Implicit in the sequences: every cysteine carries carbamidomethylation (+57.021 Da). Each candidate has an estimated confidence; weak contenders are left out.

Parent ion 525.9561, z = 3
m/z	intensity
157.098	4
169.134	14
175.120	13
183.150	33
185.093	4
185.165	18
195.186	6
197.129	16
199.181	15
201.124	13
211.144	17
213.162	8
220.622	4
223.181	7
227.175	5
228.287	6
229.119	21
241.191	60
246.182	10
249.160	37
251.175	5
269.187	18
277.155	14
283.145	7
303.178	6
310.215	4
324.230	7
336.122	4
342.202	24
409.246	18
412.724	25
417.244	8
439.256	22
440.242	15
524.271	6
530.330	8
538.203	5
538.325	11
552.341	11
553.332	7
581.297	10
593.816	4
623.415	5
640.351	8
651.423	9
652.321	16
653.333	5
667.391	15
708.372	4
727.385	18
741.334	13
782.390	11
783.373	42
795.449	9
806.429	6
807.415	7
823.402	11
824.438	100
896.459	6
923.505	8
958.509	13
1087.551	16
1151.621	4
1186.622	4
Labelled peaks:
  175.120 y1
  417.244 y3
  530.330 y4
  667.391 y5
  795.449 y6
  958.509 y7
  1087.551 y8
  1186.622 y9
  593.816 y9²⁺
  277.155 b2
  249.160 a2
Peptide matches:
1. LYLVEYQHLLER 99%
Mods: none | Chemical formula: C74H114N18O20 | Calculated mass: 1574.8457 Da | Error: +0.5 ppm | Explained intensity: 16% | Observed mass: 1574.846 Da | Stretches of unproven order: L1-Y2, L10-E11
Probable co-eluting peptide: VPILDIVPSSIHQR/3 at m/z 525.31, with b2 197.129, y2 303.178, b3 310.215, b5 538.325, y5 640.351, y6 727.385, y7 824.438, y8 923.505, y10 1151.621

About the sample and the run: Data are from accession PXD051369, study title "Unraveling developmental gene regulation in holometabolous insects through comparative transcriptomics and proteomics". Source organism: Bombyx mori. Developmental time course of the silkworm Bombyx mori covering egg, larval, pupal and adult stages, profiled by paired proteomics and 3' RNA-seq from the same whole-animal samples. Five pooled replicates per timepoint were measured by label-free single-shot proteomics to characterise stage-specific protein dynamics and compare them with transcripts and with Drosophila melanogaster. Sample conditions: material: whole animal; time: egg, freshly laid (white); stage: egg. Protein digestion was performed with trypsin. Acquired on Orbitrap Exploris 480 with HCD.